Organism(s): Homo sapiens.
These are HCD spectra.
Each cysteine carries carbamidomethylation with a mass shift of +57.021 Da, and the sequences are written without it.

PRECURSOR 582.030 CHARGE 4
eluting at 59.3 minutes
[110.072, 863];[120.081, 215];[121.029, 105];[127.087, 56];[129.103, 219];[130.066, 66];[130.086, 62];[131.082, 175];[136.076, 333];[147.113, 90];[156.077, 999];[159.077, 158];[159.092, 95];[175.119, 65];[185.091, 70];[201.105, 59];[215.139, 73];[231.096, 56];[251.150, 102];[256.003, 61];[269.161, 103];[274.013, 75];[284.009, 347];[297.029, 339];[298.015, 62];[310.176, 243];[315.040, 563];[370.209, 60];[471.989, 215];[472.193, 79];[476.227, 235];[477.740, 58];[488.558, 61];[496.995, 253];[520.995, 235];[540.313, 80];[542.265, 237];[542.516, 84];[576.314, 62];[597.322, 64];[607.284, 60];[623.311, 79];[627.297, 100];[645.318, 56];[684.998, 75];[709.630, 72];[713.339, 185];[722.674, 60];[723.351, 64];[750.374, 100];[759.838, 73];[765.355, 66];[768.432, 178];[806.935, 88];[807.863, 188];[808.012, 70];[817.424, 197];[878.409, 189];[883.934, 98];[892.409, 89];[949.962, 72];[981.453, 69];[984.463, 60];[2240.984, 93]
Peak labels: 156.077 -> y1 +H; 269.161 -> y2 +I; 370.209 -> y3 +T; 540.313 -> y5 +GL; 817.424 -> y8 +GGY; 477.740 -> y9++ +H; 713.339 -> y13++; 883.934 -> y16++ +EVI; 623.311 -> y17+++ +T; 159.077 -> b2 +TG; 251.150 -> y2-H2O; 131.082 -> a2; 472.193 -> int(HNYG); 110.072 -> imm. H; 136.076 -> imm. Y
Best hit: TGPSN[+0.9840]TEVIHNYGHGGYGLTIH
P(correct): 50%
Lower-ranked matches: TGPSNTEVIHNYGHGGYGLTIH as its M+1 isotope, 40%
Deamidation and a 13C precursor both add about 1 Da.
Species: Homo sapiens
Neutral mass: 2324.091 Da